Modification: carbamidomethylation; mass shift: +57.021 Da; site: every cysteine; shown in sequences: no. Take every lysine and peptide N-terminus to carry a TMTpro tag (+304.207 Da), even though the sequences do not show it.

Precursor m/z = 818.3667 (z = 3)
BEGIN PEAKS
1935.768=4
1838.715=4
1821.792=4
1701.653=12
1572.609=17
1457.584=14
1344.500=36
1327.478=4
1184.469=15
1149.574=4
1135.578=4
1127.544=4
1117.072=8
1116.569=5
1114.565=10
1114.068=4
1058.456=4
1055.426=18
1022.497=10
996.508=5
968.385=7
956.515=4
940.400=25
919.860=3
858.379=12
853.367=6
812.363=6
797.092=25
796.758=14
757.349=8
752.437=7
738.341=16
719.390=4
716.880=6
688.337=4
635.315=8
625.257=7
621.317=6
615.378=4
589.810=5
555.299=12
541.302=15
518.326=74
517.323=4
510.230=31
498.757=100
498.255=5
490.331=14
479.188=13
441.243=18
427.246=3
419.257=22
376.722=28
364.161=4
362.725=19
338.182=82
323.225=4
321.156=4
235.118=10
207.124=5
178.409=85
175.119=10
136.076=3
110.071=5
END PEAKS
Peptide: NVPHEDICEDSDIDGDYR [99%]
Modified residues: only the fixed ones
Precursor error: +0.4 ppm
Share of listed intensity explained: 73%
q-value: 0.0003
Taxon: Homo sapiens
Neutral mass: 2452.078 Da
Residues whose order the peaks leave open: G15-D16
What each peak is:
BEGIN PEAKS
1935.768=4 "y(16)"
1838.715=4 "y(15)"
1821.792=4 "?"
1701.653=12 "y(14)"
1572.609=17 "y(13)"
1457.584=14 "y(12)"
1344.500=36 "y(11)"
1327.478=4 "y(11)-NH3"
1184.469=15 "y(10)"
1149.574=4 "?"
1135.578=4 "?"
1127.544=4 "?"
1117.072=8 "?"
1116.569=5 "?"
1114.565=10 "?"
1114.068=4 "?"
1058.456=4 "b(16)++"
1055.426=18 "y(9)"
1022.497=10 "?"
996.508=5 "b(6)"
968.385=7 "y(16)++"
956.515=4 "?"
940.400=25 "y(8)"
919.860=3 "y(15)++"
858.379=12 "b(12)++"
853.367=6 "y(7)"
812.363=6 "prec-H2O+++"
797.092=25 "?"
796.758=14 "?"
757.349=8 "b(10)++"
752.437=7 "b(4)"
738.341=16 "y(6)"
719.390=4 "?"
716.880=6 "?"
688.337=4 "?"
635.315=8 "b(8)++"
625.257=7 "y(5)"
621.317=6 "?"
615.378=4 "b(3)"
589.810=5 "?"
555.299=12 "b(7)++"
541.302=15 "?"
518.326=74 "b(2)"
517.323=4 "?"
510.230=31 "y(4)"
498.757=100 "b(6)++"
498.255=5 "?"
490.331=14 "a(2)"
479.188=13 "int. PHED"
441.243=18 "b(5)++"
427.246=3 "?"
419.257=22 "b(1)"
376.722=28 "b(4)++"
364.161=4 "int. PHE"
362.725=19 "?"
338.182=82 "y(2)"
323.225=4 "?"
321.156=4 "y(2)-NH3"
235.118=10 "int. PH"
207.124=5 "int. PH-CO"
178.409=85 "?"
175.119=10 "y(1)"
136.076=3 "immonium Y"
110.071=5 "immonium H"
END PEAKS
Likely co-fragmented peptide: LDGESSELQEQM[Oxidation]VEQQQR/3 at m/z 818.73, with 688.337: y(5), 719.390: b(4), 1022.497: b(7), 1135.578: b(8)

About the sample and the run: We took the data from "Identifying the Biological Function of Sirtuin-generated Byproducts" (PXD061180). Sample from Homo sapiens. The proteins underwent trypsin digestion. Instrument: Orbitrap Fusion Lumos; fragmentation: HCD.